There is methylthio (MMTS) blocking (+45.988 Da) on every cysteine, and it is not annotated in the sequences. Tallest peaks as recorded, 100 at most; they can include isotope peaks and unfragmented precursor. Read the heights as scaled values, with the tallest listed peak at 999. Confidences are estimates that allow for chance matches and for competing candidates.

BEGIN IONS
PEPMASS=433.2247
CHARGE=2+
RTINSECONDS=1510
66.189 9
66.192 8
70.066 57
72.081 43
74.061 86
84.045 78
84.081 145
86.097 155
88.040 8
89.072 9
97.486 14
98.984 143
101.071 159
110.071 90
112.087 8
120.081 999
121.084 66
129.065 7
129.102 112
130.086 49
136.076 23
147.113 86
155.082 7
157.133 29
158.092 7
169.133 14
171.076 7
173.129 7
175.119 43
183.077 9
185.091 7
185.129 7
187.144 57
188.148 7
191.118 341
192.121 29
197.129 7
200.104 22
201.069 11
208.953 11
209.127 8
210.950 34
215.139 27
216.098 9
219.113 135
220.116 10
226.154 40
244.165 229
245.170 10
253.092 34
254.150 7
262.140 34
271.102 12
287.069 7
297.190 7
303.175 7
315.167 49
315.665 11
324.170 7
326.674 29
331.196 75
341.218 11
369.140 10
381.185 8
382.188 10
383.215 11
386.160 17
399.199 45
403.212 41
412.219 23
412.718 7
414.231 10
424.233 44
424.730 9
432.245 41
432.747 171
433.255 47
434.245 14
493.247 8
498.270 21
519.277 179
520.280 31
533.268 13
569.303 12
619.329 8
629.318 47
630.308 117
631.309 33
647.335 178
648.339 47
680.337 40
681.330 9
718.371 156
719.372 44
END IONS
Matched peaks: imm(P) (70.066), imm(T) (74.061), imm(Q-NH3) (84.045), imm(K-NH3) (84.081), imm(Q) (101.071), imm(F) (120.081), imm(F) isotope (121.084), y1-H2O (129.102), y1-NH3 (130.086), y1 (147.113), int SP (185.091), a2 (191.118), a2 isotope (192.121), int AQ (200.104), int QS (216.098), b2 (219.113), b2 isotope (220.116), y2-H2O (226.154), y2 (244.165), y2 isotope (245.170), y6-H2O^2 (315.167), y6^2 (324.170), y3 (331.196), y4-H2O (414.231), y5 (519.277), y5 isotope (520.280), y6-H2O (629.318), y6-NH3 (630.308), y6-NH3 isotope (631.309), y6 (647.335), y6 isotope (648.339), y7 (718.371), y7 isotope (719.372)
Top candidate: FAQSTSPK
Probability correct: 99%
Chemical formula: C38H60N10O13
Calculated monoisotopic mass: 864.4341 Da
Organism: Saccharomyces cerevisiae
Order not shown by the fragments: S4-T5

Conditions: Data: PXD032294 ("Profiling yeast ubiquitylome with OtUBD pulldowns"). The sample is from Saccharomyces cerevisiae. Sample conditions: material: whole cell lysate, affinity pulldown eluate; medium: YPD; time: mid-exponential phase. Proteins were subjected to digestion with trypsin. Mass spectrometer: Q Exactive.